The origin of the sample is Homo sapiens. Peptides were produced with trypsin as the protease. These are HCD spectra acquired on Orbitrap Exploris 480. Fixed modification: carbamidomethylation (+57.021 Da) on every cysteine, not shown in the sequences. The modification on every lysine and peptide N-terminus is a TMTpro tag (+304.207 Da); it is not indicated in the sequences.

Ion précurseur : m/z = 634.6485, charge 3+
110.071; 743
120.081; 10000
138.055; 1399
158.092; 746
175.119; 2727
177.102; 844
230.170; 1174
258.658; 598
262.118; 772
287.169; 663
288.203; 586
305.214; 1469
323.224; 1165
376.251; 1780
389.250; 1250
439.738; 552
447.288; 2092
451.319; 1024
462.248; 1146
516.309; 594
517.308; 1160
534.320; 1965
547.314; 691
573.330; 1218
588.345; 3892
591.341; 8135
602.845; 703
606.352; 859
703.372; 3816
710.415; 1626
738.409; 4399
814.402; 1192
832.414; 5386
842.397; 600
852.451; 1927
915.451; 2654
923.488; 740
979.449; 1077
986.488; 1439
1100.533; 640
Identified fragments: [(120.08, "immonium F"), (158.09, "y1-NH3"), (175.12, "y1"), (262.12, "FN internal"), (288.20, "y2"), (305.21, "whole tag"), (376.25, "b1"), (389.25, "y3"), (447.29, "b2"), (516.31, "b3-H2O"), (517.31, "y4"), (534.32, "b3"), (573.33, "b4-H2O"), (588.35, "y5"), (591.34, "b4"), (703.37, "y6"), (710.42, "a5"), (738.41, "b5"), (814.40, "y7-H2O"), (832.41, "y7"), (852.45, "b6"), (915.45, "y8-CH4SO"), (923.49, "b7"), (979.45, "y8"), (986.49, "y9-CH4SO"), (1100.53, "y10-CH4SO")]
Ranked matches:
#1 AASGFNAM(+15.99)EDAQTLR | 0.99
Elemental formula: C73[13C]7H129N21[15N]2O28S | Calculated monoisotopic mass: 1900.9274 Da | Mass error: -1.9 ppm | Precursor neutral mass: 1900.924 Da | Stretches of unproven order: none